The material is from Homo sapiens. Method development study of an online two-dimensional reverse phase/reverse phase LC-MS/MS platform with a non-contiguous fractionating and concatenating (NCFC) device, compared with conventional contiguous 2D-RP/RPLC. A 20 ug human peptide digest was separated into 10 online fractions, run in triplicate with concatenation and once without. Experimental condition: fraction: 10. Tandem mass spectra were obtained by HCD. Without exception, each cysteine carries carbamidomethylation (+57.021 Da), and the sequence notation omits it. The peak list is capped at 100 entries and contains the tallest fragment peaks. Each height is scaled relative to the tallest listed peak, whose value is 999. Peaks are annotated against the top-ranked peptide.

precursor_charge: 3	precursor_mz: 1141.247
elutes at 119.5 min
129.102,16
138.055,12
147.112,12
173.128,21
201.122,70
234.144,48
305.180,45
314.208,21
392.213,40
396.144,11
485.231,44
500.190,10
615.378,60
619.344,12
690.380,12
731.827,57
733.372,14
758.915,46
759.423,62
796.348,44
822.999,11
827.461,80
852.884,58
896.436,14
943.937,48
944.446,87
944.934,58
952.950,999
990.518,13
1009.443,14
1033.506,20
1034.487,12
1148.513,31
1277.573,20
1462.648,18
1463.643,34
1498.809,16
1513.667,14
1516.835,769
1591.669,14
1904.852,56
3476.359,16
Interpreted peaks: 129.102 = y1-18; 147.112 = y1; 173.128 = internal SL-28; 201.122 = internal SL; 234.144 = y2; 305.180 = y3; 314.208 = internal SLL; 392.213 = y4; 619.344 = y6; 731.827 = y13^2; 733.372 = y7; 796.348 = y14^2; 852.884 = y15^2; 896.436 = y8; 943.937 = y17-18^2; 944.446 = y17-17^2; 952.950 = y17^2; 1033.506 = y9; 1148.513 = y10; 1277.573 = y11; 1462.648 = y13; 1591.669 = y14; 1904.852 = y17
Sequence: (ac)-KSRLEQEIATYRSLLEGQEDHYNNLSASK (90%)
Modifications: acetylation on the N-terminus
Neutral mass: 3420.719 Da